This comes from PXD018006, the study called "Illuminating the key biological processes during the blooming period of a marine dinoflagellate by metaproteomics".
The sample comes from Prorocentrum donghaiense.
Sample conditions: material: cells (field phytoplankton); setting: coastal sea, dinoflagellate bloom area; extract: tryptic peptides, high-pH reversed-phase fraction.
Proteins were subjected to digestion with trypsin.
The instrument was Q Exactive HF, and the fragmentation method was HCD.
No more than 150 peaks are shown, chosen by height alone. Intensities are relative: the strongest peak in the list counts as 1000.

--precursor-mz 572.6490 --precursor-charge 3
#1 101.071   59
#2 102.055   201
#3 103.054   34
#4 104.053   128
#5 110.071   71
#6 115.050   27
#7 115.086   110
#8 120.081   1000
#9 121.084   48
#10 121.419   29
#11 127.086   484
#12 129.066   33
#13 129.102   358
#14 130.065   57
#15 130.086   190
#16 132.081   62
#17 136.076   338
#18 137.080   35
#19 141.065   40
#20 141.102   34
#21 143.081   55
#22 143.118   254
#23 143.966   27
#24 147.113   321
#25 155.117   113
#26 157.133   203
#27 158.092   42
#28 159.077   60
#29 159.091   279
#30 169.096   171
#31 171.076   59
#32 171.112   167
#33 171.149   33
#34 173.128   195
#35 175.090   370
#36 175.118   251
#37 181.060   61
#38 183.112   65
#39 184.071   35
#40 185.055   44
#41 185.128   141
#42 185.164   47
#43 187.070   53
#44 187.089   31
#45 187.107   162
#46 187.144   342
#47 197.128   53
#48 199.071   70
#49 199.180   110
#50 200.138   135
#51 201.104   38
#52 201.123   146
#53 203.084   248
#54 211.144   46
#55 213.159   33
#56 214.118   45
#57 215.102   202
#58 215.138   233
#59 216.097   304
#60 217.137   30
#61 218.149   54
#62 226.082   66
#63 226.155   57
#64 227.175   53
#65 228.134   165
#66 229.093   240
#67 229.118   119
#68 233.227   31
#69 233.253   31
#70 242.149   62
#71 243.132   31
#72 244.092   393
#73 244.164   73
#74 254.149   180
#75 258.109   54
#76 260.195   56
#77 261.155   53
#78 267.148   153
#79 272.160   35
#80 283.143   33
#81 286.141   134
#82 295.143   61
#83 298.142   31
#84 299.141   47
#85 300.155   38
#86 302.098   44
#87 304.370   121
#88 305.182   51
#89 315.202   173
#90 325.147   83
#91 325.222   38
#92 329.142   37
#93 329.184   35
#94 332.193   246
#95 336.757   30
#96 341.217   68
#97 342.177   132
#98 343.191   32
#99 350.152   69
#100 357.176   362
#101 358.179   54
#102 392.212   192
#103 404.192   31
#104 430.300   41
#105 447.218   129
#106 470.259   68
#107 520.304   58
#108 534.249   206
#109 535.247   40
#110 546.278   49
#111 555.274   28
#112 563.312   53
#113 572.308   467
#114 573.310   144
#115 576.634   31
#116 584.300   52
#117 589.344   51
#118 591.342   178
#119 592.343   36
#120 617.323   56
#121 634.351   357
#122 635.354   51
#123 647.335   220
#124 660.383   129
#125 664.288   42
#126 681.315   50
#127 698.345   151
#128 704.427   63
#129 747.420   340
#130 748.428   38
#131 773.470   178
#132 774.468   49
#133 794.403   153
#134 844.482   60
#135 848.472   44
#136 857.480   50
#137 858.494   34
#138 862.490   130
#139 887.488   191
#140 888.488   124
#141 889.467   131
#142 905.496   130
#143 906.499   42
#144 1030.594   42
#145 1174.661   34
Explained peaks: 102.055 is E immonium | 129.102 is y(1)-H2O+ | 130.086 is y(1)-NH3+ | 147.113 is y(1)+ | 216.097 is a(2)+ | 226.082 is b(2)-H2O+ | 244.092 is b(2)+ | 254.149 is internal LGT-H2O | 272.160 is internal LGT | 305.182 is y(3)+ | 329.184 is a(3)+ | 341.217 is internal LIN | 342.177 is internal INN | 357.176 is b(3)+ | 358.179 is b(3)+ M+1 | 392.212 is y(4)+ | 470.259 is b(4)+ | 563.312 is y(5)+ | 584.300 is b(5)+ | 617.323 is y(6)-NH3+ | 634.351 is y(6)+ | 635.354 is y(6)+ M+1 | 681.315 is b(6)-NH3+ | 698.345 is b(6)+ | 794.403 is b(7)-NH3+ | 848.472 is y(8)+ | 887.488 is y(9)-H2O+ | 888.488 is y(9)-H2O+ M+1 | 905.496 is y(9)+ | 906.499 is y(9)+ M+1
Putative peptide: NELINNLGTIAK(+43.01)SGTK
Match confidence: 90%
PTMs: carbamylation on K12 | Calculated mass: 1714.9214 Da | Precursor error: +2.2 ppm | Intensity explained: 26% | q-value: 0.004 | Measured neutral mass: 1714.925 Da